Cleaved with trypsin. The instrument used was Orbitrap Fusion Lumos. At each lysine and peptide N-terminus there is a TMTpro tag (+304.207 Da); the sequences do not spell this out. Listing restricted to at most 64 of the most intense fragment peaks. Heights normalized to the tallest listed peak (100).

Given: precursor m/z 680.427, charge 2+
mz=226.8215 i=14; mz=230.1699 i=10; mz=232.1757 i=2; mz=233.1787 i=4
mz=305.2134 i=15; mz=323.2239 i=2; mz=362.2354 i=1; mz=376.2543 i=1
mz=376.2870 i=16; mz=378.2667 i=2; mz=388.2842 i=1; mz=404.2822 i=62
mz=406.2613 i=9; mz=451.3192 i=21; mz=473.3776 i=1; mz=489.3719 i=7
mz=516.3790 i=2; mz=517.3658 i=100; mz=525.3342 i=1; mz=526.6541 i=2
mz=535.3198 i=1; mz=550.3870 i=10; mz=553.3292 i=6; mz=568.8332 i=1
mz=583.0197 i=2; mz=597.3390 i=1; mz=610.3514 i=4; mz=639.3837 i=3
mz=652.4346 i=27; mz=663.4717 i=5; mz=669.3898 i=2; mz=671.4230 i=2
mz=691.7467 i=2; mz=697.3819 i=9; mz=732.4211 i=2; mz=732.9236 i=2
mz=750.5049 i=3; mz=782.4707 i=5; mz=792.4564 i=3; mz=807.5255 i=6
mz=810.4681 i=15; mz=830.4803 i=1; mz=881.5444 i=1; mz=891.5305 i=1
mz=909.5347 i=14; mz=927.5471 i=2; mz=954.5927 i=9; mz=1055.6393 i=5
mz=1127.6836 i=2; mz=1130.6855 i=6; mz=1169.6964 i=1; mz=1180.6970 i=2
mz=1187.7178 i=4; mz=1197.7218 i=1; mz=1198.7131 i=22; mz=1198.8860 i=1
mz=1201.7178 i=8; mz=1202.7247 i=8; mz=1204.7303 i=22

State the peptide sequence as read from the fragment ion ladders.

Since the precursor at m/z 680.427 has charge 2+, its neutral mass is 1358.839 Da.

y ions read from the C-terminal end; the starting point is water plus a proton (19.018):
y1 451.3192: +432.3014 = K(+304.21)
y2 550.3870: +99.0678 = V
y3 663.4717: +113.0847 = L/I
y4 750.5049: +87.0332 = S
y5 807.5255: +57.0206 = G
y6 954.5927: +147.0672 = F
Beyond the last y ion, up to the whole peptide (MH+): 405.25 = T with the terminal +304.21

b ions read from the N-terminal end; the starting point is a proton (1.007):
b1 406.2613: +405.2540 = T with the terminal +304.21
b2 553.3292: +147.0679 = F
b3 610.3514: +57.0222 = G
b4 697.3819: +87.0305 = S
b5 810.4681: +113.0862 = L/I
b6 909.5347: +99.0666 = V
MH+ - H2O - last b ion: 432.30 = K(+304.21)

Answer: the peptide is TFGSLVK, with calculated mass 1358.842 Da. Caveat: nothing in these steps tells L from I.

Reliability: 99%
What each peak is:
- 305.2134: cleaved tag
- 378.2667: a(1)
- 406.2613: b(1)
- 451.3192: y(1)
- 525.3342: a(2)
- 535.3198: b(2)-H2O
- 550.3870: y(2)
- 553.3292: b(2)
- 610.3514: b(3)
- 663.4717: y(3)
- 669.3898: a(4)
- 671.4230: precursor-H2O^2+
- 697.3819: b(4)
- 750.5049: y(4)
- 782.4707: a(5)
- 792.4564: b(5)-H2O
- 807.5255: y(5)
- 810.4681: b(5)
- 881.5444: a(6)
- 891.5305: b(6)-H2O
- 909.5347: b(6)
- 954.5927: y(6)